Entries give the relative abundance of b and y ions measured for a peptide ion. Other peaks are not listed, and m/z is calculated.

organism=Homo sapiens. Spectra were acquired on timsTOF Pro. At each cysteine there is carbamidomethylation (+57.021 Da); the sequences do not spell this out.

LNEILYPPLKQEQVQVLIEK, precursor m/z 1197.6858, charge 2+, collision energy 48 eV
357.177 84 b3
389.239 100 y3
470.261 70 b4
502.324 28 y4
583.345 70 b5
601.392 95 y5
729.451 71 y6
746.408 35 b6
828.519 32 y7

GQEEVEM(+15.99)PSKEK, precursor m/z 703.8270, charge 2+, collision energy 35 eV
276.155 27 y2
444.173 66 b4
543.241 80 b5
588.335 98 y5
672.284 54 b6
735.371 73 y6
1092.524 100 y9

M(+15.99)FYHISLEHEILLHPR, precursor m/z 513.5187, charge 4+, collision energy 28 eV
205.119 65 y3++
272.172 100 y2
295.111 36 b2
409.231 31 y3
458.174 38 b3
507.796 65 y8++
519.242 82 b8++
522.315 73 y4
572.317 46 y9++
595.233 48 b4
628.859 66 y10++
635.399 24 y5
652.292 55 b10++
672.375 60 y11++
708.834 51 b11++
748.483 62 y6
765.376 42 b12++
795.349 21 b6
797.447 32 y13++
877.525 61 y7
890.448 27 b14++
1037.476 37 b8

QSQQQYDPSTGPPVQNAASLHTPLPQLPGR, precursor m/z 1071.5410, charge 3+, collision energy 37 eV
232.140 46 y2
329.193 47 y3
344.156 49 b3
472.215 49 b4
558.320 50 y10++
600.274 91 b5
667.389 51 y6
729.415 96 y14++
763.337 23 b6
850.466 100 y16++
877.525 65 y8
878.364 49 b7
997.053 99 y19++
1025.563 54 y20++
1076.087 84 y21++
1118.025 75 b21++
1119.603 67 y22++
1163.496 11 b10
1168.130 57 y23++
1168.549 78 b22++
1220.518 35 b11
1225.643 23 y24++
1273.617 58 b24++
1307.175 31 y25++
1435.233 23 y27++
1499.262 53 y28++

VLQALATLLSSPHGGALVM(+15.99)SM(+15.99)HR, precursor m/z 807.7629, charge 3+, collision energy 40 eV
213.160 73 b2
312.178 44 y2
341.218 28 b3
347.144 33 y5++
412.255 98 b4
459.213 28 y3
525.340 49 b5
545.760 20 y10++
546.245 11 y4
596.377 30 b6
614.290 41 y11++
662.816 29 y12++
693.281 12 y5
697.424 37 b7
706.332 44 y13++
749.848 25 y14++
792.349 28 y6
806.390 50 y15++
810.508 31 b8
862.932 44 y16++
905.433 29 y7
913.456 73 y17++
923.592 23 b9
948.975 100 y18++
976.470 13 y8
1005.517 29 y19++
1010.624 15 b10
1033.492 38 y9
1041.035 49 y20++
1090.513 6 y10
1105.064 51 y21++
1324.625 31 y12

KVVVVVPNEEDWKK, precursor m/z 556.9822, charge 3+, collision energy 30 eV
228.171 12 b2
275.208 18 y2
288.661 9 y4++
327.239 17 b3
353.182 8 y5++
361.252 7 b7++
417.703 14 y6++
426.307 71 b4
461.287 26 y3
474.725 11 y7++
523.251 80 y8++
525.376 100 b5
572.785 11 y9++
576.314 24 y4
622.320 11 y10++
624.444 50 b6
671.854 3 y11++
705.357 17 y5
721.388 7 y12++
721.497 1 b7
770.922 4 y13++
834.399 27 y6
835.540 8 b8
948.442 21 y7
964.583 8 b9
1045.495 43 y8
1093.625 4 b10
1144.563 2 y9
1208.652 1 b11
1243.632 7 y10
1342.700 2 y11

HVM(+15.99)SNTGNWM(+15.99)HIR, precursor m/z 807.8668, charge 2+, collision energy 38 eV
384.170 79 b3
425.262 100 y3
471.202 74 b4
758.377 39 y5
857.357 65 b8
929.441 18 y7
1030.489 16 y8
1231.564 18 y10
1378.599 45 y11

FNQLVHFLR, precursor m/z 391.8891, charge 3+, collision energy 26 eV
262.119 26 b2
288.203 35 y2
390.177 22 b3
435.271 87 y3
500.274 5 b8++
503.261 12 b4
572.330 100 y4
671.399 61 y5
784.483 5 y6